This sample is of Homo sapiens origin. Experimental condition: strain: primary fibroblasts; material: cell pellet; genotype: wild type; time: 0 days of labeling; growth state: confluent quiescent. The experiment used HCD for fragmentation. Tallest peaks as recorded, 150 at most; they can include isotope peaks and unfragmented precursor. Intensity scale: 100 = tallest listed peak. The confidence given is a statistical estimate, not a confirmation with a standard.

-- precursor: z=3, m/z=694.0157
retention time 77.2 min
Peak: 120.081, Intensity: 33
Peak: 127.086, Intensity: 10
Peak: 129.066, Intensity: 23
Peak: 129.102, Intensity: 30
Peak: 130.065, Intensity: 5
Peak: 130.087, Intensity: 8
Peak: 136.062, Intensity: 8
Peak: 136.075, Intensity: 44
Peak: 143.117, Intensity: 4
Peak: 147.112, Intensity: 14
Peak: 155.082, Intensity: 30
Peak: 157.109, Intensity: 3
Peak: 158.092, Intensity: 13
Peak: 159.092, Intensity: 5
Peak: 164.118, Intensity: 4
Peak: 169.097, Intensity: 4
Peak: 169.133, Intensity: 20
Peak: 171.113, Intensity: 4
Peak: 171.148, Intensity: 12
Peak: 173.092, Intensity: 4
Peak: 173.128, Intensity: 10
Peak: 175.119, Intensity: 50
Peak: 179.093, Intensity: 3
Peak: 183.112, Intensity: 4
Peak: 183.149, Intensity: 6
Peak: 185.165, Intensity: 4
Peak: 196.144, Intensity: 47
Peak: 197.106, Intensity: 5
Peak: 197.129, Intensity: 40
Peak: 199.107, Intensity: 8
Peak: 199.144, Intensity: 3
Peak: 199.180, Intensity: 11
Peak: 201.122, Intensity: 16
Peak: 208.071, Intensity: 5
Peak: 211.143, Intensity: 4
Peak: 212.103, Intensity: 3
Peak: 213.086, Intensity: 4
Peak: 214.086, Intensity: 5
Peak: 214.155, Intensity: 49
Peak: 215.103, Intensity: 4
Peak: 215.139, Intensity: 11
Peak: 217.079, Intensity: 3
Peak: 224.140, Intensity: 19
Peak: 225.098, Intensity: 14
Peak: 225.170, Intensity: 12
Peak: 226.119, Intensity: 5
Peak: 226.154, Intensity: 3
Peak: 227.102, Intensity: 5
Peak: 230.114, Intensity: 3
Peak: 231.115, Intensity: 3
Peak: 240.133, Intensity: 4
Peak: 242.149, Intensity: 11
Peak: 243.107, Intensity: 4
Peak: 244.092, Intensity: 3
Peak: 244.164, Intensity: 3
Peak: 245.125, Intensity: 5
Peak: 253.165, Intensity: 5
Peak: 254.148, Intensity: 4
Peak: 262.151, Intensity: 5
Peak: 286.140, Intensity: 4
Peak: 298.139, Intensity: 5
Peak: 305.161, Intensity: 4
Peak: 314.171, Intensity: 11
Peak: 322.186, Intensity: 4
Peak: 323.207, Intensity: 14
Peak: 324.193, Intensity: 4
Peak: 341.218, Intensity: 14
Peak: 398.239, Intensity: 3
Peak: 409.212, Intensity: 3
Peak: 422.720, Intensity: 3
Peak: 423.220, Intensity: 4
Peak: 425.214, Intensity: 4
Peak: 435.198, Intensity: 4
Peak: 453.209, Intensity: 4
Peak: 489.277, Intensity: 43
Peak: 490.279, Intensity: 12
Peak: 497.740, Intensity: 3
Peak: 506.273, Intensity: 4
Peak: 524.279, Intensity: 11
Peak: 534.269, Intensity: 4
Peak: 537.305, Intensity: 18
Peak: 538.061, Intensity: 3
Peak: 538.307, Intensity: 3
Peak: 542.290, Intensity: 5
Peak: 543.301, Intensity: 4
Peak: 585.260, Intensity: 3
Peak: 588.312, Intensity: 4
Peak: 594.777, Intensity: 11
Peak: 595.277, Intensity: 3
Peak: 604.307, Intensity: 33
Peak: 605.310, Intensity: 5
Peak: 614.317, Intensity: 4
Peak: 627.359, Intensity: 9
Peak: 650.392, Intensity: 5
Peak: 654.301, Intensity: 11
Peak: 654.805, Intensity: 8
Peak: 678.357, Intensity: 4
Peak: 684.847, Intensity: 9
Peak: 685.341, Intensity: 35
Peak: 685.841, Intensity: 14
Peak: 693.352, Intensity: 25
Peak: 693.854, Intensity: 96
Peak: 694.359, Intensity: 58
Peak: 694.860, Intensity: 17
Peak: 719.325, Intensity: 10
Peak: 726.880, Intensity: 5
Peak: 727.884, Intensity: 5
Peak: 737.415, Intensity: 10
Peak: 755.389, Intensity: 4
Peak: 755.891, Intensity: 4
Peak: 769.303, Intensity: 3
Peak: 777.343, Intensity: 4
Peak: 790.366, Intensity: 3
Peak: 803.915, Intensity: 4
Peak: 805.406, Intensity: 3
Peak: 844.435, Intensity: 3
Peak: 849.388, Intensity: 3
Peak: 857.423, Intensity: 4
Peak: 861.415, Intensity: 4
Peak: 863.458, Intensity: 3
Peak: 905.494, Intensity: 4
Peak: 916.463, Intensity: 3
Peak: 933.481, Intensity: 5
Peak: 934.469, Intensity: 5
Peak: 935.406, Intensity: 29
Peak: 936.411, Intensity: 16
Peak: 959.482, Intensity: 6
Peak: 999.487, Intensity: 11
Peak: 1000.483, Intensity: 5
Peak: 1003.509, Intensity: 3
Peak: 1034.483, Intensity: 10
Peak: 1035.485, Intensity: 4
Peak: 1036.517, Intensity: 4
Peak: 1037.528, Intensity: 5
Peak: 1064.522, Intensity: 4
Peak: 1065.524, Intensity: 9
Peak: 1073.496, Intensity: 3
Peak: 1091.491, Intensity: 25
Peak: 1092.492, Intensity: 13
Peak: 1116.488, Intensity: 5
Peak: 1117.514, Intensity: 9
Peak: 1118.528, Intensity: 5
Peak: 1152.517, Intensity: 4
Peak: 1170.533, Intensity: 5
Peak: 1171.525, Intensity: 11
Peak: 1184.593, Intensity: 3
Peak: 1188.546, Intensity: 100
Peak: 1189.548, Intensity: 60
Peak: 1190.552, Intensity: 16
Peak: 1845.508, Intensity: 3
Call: QIVVDLSHPGVSEDDQVSR, 0.99
PTMs: none
Precursor mass error: +1.0 ppm
Bonds covered: 11 of 18
Protein: UDP-glucose 6-dehydrogenase (UGDH, O60701)
Position in protein: 375-393
Residues whose order the peaks leave open: Q1-I2, V4-H8, S12-E13, Q16-V17
Fragment matches: 127.086 internal PG-CO; 155.082 internal PG; 157.109 y1-H2O+; 158.092 y1-NH3+; 171.148 internal VV-CO; 173.128 internal LS-CO; 175.119 y1+; 183.112 internal LS-H2O; 199.144 internal VV; 201.122 internal LS; 214.155 a2+; 215.103 internal VD; 217.079 internal SE; 224.140 b2-H2O+; 225.098 internal SH; 242.149 b2+; 244.092 internal DQ; 245.125 y2-NH3+; 254.148 internal PGV; 262.151 y2+; 314.171 internal VVD; 323.207 b3-H2O+; 324.193 b3-NH3+; 341.218 b3+; 453.209 internal DLSH; 489.277 y4+; 490.279 y4+ iso1; 537.305 b5-H2O+; 538.307 b5-H2O+ iso1; 594.777 y11++; 595.277 y11++ iso1; 604.307 y5+; 605.310 y5+ iso1; 650.392 b6-H2O+; 654.301 y12-H2O++; 654.805 y12-H2O++ iso1; 719.325 y6+; 737.415 b7-H2O+; 861.415 y16-H2O++; 935.406 y8+; 936.411 y8+ iso1; 1034.483 y9+; 1035.485 y9+ iso1; 1073.496 y10-H2O+; 1091.491 y10+; 1092.492 y10+ iso1; 1170.533 y11-H2O+; 1171.525 y11-NH3+; 1188.546 y11+; 1189.548 y11+ iso1; 1190.552 y11+ iso2